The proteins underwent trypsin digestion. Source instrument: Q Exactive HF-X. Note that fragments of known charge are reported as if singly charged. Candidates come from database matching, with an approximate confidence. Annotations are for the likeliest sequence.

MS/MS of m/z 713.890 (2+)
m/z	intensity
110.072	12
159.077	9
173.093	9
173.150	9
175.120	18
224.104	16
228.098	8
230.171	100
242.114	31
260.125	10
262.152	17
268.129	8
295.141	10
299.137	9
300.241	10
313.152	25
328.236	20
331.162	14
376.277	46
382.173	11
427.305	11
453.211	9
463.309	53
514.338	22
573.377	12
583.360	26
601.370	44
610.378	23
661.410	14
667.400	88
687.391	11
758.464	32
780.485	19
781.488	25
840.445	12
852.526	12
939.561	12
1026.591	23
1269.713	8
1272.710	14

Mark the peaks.
376.277 (y1); 463.309 (y2); 610.378 (y3); 667.400 (y4); 780.485 (y5); 159.077 (b2); 260.125 (b3); 331.162 (b4); 242.114 (b3-H2O); 313.152 (b4-H2O); 230.171 (tag ion)

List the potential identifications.
1) ASTAASSALGFSK[TMT6plex] - 99%

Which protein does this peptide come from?
Histone-lysine N-methyltransferase NSD2 (NSD2, O96028), residues 603 to 615.